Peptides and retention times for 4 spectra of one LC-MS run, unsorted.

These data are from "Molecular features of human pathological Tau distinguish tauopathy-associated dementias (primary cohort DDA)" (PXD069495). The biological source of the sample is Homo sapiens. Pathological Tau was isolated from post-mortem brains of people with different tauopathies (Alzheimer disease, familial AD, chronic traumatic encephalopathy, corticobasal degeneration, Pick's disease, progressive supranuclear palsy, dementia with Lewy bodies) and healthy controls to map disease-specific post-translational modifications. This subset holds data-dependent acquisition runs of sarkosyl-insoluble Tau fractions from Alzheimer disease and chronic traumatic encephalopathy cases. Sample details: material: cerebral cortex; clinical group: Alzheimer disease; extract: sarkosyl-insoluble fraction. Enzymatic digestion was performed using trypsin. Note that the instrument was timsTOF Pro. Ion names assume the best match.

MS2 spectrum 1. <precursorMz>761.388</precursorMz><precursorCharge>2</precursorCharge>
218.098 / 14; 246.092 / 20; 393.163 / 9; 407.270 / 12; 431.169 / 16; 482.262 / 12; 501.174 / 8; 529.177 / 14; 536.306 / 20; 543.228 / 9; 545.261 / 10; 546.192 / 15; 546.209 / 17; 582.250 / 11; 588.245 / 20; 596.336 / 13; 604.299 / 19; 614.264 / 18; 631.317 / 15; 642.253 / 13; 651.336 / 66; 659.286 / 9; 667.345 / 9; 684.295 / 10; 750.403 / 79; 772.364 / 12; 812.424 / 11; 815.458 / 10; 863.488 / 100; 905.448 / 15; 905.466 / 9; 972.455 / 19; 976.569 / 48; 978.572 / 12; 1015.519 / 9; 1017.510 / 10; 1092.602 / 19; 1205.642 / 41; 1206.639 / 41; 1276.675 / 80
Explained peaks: y7 = 863.488; y11 = 1276.675; y6 = 750.403; y5 = 651.336; y8 = 976.569; y10+i = 1206.639; y10 = 1205.642; y4 = 536.306; b2 = 246.092; b4 = 431.169; b5 = 546.192; a2 = 218.098; b5-NH3 = 529.177; b6-NH3 = 642.253; y3 = 407.270; b7 = 772.364; b6 = 659.286
Potential peptides:
1. AC[Propionamide]ANDLLVDEFLK (confidence 99%)
tR = 83.8 min

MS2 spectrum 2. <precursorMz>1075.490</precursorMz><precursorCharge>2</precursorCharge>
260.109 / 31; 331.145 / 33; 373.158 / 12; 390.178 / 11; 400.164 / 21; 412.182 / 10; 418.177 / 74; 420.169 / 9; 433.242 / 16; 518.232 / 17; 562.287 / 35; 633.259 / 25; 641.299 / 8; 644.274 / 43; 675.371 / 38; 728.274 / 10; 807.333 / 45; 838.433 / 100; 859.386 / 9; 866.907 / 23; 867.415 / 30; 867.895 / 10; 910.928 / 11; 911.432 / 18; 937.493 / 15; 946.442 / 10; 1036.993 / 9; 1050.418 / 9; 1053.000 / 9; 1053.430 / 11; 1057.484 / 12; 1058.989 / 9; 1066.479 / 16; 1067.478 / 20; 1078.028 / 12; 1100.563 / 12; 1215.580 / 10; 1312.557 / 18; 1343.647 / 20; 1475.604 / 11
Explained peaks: y7 = 838.433; b4 = 418.177; b7 = 807.333; b6 = 644.274; y6 = 675.371; y5 = 562.287; b3 = 331.145; b2 = 260.109; y14^2+i = 867.415; y14^2 = 866.907; b4-H2O = 400.164; y11 = 1343.647; b11 = 1312.557; precursor-H2O^2 = 1066.479; y4 = 433.242; y8 = 937.493; y9 = 1100.563; b12 = 1475.604; y10 = 1215.580; b9 = 1050.418
Potential peptides:
1. MQASPEYQDYVYLEGTQK (confidence 99%)
tR = 62.2 min

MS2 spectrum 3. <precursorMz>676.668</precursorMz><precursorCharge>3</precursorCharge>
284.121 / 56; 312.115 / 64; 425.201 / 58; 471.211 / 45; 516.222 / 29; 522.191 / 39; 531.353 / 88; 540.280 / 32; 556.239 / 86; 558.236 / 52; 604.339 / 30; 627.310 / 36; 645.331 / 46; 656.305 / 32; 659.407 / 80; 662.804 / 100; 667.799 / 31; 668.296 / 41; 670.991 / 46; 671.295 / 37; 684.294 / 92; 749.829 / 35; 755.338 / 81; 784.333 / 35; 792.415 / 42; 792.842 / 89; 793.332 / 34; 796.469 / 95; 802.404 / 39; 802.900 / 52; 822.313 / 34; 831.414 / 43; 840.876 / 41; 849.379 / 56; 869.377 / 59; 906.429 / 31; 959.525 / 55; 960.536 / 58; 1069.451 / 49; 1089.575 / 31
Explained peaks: y7 = 796.469; b5 = 684.294; b13^2 = 792.842; y5 = 531.353; b4 = 556.239; b6 = 755.338; y6 = 659.407; b2 = 312.115; b7 = 869.377; y8+i = 960.536; b3 = 425.201; a2 = 284.121; b14^2 = 849.379; y8 = 959.525; y14^2+i = 802.900; int EYHQ = 558.236; b9 = 1069.451; precursor-NH3^3 = 670.991; b14-NH3^2 = 840.876; y14^2 = 802.404; b13-NH3^2 = 784.333; a5 = 656.305; int YHQS = 516.222
Potential peptides:
1. HC[Propionamide]IMQANAEYHQSILAK (confidence 99%)
tR = 37.4 min

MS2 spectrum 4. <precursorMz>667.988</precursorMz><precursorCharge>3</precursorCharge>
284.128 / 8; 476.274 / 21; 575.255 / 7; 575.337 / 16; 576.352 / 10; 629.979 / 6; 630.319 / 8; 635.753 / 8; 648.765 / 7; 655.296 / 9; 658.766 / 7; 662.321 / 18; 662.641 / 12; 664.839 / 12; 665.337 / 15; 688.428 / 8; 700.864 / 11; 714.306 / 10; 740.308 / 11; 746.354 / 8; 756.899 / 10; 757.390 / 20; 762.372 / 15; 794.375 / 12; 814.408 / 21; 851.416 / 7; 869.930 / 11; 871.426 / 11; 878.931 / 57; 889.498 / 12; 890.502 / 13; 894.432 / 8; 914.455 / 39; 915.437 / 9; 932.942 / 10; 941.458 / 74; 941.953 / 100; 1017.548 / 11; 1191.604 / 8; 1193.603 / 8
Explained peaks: y15^2 = 878.931; y16^2 = 914.455; y14^2 = 814.408; y4 = 476.274; precursor-NH3^3 = 662.321; y5 = 575.337; y11^2+i = 665.337; y8+i = 890.502; y11^2 = 664.839; y8 = 889.498; y9 = 1017.548; y15-H2O^2 = 869.930; y13^2 = 756.899; b12^2 = 714.306; y6 = 688.428; y10 = 1191.604; b11-H2O^2 = 648.765
Potential peptides:
1. C[Propionamide]AEDLAHC[Propionamide]QSNLVELSK (confidence 99%)
tR = 48.6 min